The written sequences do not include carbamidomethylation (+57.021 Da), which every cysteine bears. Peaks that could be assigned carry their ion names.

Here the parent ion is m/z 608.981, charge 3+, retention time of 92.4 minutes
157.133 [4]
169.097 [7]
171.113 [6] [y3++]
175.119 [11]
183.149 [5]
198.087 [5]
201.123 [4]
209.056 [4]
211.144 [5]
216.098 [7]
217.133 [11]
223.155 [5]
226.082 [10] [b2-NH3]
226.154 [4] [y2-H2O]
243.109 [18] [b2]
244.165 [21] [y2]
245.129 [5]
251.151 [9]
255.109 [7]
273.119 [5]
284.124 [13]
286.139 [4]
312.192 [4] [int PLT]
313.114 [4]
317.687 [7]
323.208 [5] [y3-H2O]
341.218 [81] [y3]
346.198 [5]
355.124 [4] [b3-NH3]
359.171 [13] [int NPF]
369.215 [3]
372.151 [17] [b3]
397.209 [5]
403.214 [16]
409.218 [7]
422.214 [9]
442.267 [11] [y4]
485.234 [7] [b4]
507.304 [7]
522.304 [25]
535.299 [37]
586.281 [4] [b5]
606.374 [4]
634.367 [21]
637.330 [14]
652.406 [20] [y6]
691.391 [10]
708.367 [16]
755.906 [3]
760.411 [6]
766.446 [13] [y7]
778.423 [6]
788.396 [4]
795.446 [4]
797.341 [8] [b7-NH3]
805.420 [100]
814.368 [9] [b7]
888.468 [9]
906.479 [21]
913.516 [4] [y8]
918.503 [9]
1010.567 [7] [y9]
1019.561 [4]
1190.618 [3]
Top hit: NQELTNNPFNPLTPPK as its M+1 isotope - 0.90
Molecular formula: C81H126N22O26; Share of listed intensity explained: 36%; Bond coverage: 11 of 15; Measured neutral mass: 1823.921 Da (M+1 peak); Residues whose order the peaks leave open: N1-Q2, P11-L12, P15-K16
Probably mixed in: HLGNLVGSQLPADLYAR/3 at m/z 608.67, with y1 at 175.119 | b2 at 251.151 | y3 at 409.218 | b4 at 422.214 | y4 at 522.304 | b5 at 535.299 | b6 at 634.367 | y5 at 637.330 | b7 at 691.391 | y6 at 708.367 | b8 at 778.423 | y7 at 805.420 | b9 at 906.479 | y8 at 918.503 | b10 at 1019.561 | y11 at 1190.618

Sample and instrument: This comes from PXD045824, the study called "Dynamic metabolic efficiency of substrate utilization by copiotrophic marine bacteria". Organisms in this study: Alteromonas macleodii and Ruegeria pomeroyi DSS-3. Sample conditions: strain: DSS-3; material: cells; medium: glucose + acetate. Enzyme used for proteolysis: trypsin. MS/MS acquired on Orbitrap Fusion.